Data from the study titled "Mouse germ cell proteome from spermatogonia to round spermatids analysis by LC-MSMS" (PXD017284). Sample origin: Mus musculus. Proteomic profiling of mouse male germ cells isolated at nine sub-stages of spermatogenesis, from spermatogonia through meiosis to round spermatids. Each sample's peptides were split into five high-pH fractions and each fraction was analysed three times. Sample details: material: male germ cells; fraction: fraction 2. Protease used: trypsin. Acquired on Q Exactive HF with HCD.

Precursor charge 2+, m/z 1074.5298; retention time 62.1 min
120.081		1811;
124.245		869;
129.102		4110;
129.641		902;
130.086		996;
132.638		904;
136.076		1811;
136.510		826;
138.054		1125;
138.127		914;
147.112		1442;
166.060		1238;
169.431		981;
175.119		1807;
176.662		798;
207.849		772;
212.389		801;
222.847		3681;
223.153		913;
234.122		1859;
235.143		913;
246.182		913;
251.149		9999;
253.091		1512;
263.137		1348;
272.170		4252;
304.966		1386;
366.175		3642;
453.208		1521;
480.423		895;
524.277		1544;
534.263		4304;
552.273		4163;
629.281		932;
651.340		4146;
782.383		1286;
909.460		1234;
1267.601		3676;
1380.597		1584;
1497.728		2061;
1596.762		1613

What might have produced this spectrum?
#1 LHDSVVMVTQESDNSFLVK | 99%

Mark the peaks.
y1 = 147.11, y2 = 246.18, y8 = 909.46, y11 = 1267.60, y13 = 1497.73, b2 = 251.15, b3 = 366.18, b4 = 453.21, b5 = 552.27, b6 = 651.34, b7 = 782.38, y1-H2O = 129.10, y1-NH3 = 130.09, b5-H2O = 534.26, a2 = 223.15, a5 = 524.28, internal-HD = 253.09, immonium F = 120.08

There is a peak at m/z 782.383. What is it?
The peak at m/z 782.383 is assigned to b7, which represents the first 7 residues (LHDSVVM), charge 1+.

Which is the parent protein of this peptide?
Adipose-secreted signaling protein (Adissp, Q9D1K7), residues 36 to 54.

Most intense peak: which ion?
m/z 251.149 is assigned as b2, that is, the first 2 residues (LH), charge 1+.

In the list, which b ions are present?
b2, b3, b4, b5, b6 and b7.